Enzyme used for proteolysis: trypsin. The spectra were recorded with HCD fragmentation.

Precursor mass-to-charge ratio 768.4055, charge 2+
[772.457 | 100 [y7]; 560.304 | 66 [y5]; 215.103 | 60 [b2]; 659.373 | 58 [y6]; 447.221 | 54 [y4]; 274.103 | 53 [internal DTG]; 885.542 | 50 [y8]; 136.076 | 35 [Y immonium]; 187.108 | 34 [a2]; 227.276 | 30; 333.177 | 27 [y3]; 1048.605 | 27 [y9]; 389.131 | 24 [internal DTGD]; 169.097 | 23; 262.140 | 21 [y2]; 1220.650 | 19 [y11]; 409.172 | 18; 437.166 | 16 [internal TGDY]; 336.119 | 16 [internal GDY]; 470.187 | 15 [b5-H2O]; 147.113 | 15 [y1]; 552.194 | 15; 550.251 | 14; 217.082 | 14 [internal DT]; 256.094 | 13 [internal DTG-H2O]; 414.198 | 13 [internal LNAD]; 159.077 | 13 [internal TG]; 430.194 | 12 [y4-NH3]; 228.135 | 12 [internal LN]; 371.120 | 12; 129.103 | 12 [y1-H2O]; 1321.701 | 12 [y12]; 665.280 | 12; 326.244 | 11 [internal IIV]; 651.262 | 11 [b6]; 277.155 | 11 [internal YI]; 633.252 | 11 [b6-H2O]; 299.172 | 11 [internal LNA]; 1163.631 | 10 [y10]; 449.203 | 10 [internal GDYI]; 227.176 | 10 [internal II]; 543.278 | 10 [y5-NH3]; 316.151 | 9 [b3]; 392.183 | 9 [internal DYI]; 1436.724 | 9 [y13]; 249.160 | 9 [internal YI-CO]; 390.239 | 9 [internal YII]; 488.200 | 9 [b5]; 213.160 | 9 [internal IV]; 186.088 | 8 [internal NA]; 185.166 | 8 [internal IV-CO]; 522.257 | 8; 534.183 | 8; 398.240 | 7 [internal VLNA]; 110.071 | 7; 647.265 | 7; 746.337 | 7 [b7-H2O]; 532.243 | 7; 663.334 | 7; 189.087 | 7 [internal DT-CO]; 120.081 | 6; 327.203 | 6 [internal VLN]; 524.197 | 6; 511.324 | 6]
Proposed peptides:
1. VDTGDYIIVLNADK	secure, 99%
Molecular formula: C68H110N16O24
Monoisotopic mass: 1534.7879 Da
Bond coverage: 13 of 13
Neutral mass: 1534.796 Da
Residues whose order the peaks leave open: none